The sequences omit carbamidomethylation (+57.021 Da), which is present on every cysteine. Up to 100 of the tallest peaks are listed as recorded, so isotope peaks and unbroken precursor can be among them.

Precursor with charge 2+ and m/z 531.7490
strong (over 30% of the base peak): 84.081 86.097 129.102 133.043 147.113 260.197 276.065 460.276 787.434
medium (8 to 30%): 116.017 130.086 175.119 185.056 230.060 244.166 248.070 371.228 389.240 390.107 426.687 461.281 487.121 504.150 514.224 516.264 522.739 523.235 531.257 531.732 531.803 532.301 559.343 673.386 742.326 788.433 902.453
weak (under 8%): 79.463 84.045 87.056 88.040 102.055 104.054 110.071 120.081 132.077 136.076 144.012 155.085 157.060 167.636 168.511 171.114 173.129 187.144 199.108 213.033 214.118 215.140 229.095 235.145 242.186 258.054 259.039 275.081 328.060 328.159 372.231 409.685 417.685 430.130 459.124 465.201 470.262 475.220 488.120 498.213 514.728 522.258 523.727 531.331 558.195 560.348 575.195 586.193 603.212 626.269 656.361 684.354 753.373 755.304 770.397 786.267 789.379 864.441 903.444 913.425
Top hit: CDNNVAELK, high
PTMs: only the fixed ones
Chemical formula: C42H71N13O17S
Calculated monoisotopic mass: 1061.4812 Da
Explained intensity: 66%
Cleavages seen: 8 of 8
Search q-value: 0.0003
Species: Psylliodes chrysocephalus
Measured neutral mass: 1061.483 Da
Labelled peaks:
- 147.11: y(1)
- 260.20: y(2)
- 389.24: y(3)
- 460.28: y(4)
- 559.34: y(5)
- 673.39: y(6)
- 787.43: y(7)
- 902.45: y(8)
- 276.07: b(2)
- 390.11: b(3)
- 504.15: b(4)
- 129.10: y(1)-H2O
- 130.09: y(1)-NH3
- 242.19: y(2)-H2O
- 371.23: y(3)-H2O
- 656.36: y(6)-NH3
- 770.40: y(7)-NH3
- 258.05: b(2)-H2O
- 487.12: b(4)-NH3
- 586.19: b(5)-NH3
- 786.27: b(7)-NH3
- 133.04: a(1)
- 248.07: a(2)
- 522.74: precursor-H2O++
- 523.24: precursor-NH3++
- 171.11: internal-VA
- 214.12: internal-NV
- 229.10: internal-NN
- 328.16: internal-NNV
- 84.05: imm(E-H2O)
- 84.08: imm(K-NH3)
- 86.10: imm(L/I)
- 87.06: imm(N)
- 88.04: imm(D)
- 102.06: imm(E)
- 372.23: y(3)-H2O M+1
- 461.28: y(4) M+1
- 488.12: b(4)-NH3 M+1
- 560.35: y(5) M+1
- 788.43: y(7) M+1

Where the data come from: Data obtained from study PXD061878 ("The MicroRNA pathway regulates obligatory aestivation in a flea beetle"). The sample was taken from Psylliodes chrysocephalus. Sample details: material: whole body, adult females (pool of 4). Peptides were generated by digestion with trypsin. The fragmentation method was HCD, and the measurements were made on Q Exactive.